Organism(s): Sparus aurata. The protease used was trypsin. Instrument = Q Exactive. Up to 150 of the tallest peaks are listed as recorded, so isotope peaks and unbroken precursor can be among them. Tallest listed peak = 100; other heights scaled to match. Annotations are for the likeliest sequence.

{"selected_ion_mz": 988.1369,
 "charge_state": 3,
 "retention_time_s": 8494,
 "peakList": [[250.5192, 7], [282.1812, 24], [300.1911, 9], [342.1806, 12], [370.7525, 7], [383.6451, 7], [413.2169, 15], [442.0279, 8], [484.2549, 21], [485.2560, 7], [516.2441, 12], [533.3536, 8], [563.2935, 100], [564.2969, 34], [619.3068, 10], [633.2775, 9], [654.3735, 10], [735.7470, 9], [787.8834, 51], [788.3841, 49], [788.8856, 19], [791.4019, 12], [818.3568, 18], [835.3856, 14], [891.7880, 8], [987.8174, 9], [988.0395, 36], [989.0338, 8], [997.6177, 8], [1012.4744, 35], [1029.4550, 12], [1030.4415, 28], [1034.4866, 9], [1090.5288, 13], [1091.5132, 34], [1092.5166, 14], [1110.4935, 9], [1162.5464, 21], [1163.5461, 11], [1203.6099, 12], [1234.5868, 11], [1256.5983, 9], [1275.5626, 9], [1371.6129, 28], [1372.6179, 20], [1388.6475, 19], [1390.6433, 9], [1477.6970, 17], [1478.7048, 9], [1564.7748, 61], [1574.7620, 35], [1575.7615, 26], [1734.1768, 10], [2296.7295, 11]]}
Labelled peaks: y5 at 563.2935, y7 at 791.4019, y10 at 1034.4866, y11 at 1091.5132, y12 at 1162.5464, y15 at 1477.6970, y16 at 1574.7620, y16(2+) at 787.8834, b7 at 835.3856, b11 at 1275.5626, b12 at 1388.6475, b7-NH3 at 818.3568, b9-H2O at 1029.4550, b9-NH3 at 1030.4415, b12-NH3 at 1371.6129, int. PPF at 342.1806, int. PPFA at 413.2169, int. PPFAA at 484.2549, int. PHWPD at 633.2775, int. PPFAA isotope at 485.2560, y5 isotope at 564.2969, y16(2+) isotope at 788.3841, y16(2+) 2nd isotope at 788.8856, y11 isotope at 1092.5166, y12 isotope at 1163.5461, b12-NH3 isotope at 1372.6179, y15 isotope at 1478.7048, y16 isotope at 1575.7615
Matches:
1) QGTQPHWPDPMIPPFAAGGADLDPFGSR (90%)
Chemical formula: C134H192N36O39S
Precursor error: +0.7 ppm
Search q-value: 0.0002
Protein's organism: Sparus aurata
Precursor neutral mass: 2961.389 Da
Order not fixed by the main ion series: Q1-W7, P8-M11, P14-A16, G19-D21, L22-D23, P24-R28